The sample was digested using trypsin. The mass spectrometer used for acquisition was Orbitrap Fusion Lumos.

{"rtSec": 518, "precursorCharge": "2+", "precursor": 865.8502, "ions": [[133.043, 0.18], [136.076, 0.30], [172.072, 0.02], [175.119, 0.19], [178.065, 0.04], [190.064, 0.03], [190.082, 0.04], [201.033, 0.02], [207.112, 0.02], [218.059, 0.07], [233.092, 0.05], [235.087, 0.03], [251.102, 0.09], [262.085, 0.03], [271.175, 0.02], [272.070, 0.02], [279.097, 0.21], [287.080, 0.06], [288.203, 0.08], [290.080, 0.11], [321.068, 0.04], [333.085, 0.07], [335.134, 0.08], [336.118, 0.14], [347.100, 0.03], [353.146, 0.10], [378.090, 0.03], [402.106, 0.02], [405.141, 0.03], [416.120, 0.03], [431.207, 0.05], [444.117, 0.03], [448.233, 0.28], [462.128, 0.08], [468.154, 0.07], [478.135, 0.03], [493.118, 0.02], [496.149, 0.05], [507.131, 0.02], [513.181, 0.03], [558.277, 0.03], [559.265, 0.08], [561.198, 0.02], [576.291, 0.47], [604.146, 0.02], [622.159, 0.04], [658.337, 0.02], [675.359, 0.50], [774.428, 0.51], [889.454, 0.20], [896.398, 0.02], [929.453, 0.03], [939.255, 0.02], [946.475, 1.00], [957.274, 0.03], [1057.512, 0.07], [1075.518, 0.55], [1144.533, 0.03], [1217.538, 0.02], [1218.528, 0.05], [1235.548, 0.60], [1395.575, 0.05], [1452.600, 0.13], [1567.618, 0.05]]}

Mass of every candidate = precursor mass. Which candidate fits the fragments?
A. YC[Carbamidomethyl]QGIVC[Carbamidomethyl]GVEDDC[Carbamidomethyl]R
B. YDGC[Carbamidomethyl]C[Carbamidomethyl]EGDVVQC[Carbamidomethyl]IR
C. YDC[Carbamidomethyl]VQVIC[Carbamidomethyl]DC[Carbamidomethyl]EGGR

Chosen: B (YDGC[Carbamidomethyl]C[Carbamidomethyl]EGDVVQC[Carbamidomethyl]IR). b and y ions that find a matching peak: 2 for A, 17 for B and 4 for C.

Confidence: 99%
Identified fragments: 946.475 = y8, 1235.548 = y10, 1075.518 = y9, 774.428 = y6, 675.359 = y5, 576.291 = y4, 136.076 = imm(Y), 448.233 = y3, 279.097 = b2, 889.454 = y7, 175.119 = y1, 133.043 = imm(C(cam)), 336.118 = b3, 1452.600 = y12, 290.080 = internal C[Carbamidomethyl]E, 251.102 = a2, 559.265 = y4-17, 462.128 = internal C[Carbamidomethyl]EGD, 288.203 = y2, 333.085 = internal DGC[Carbamidomethyl], 1057.512 = y9-18, 468.154 = a4, 218.059 = internal GC[Carbamidomethyl], 1218.528 = y10-17, 431.207 = y3-17, 496.149 = b4, 1567.618 = y13, 1395.575 = y11, 321.068 = internal C[Carbamidomethyl]C[Carbamidomethyl], 347.100 = internal C[Carbamidomethyl]EG, 957.274 = b8, 929.453 = y8-17, 190.064 = internal GC[Carbamidomethyl]-28, 478.135 = b4-18, 558.277 = y4-18, 378.090 = internal GC[Carbamidomethyl]C[Carbamidomethyl], 262.085 = internal C[Carbamidomethyl]E-28, 271.175 = y2-17, 507.131 = internal GC[Carbamidomethyl]C[Carbamidomethyl]E, 939.255 = b8-18, 1217.538 = y10-18, 658.337 = y5-17, 272.070 = internal C[Carbamidomethyl]E-18, 493.118 = internal DGC[Carbamidomethyl]C[Carbamidomethyl]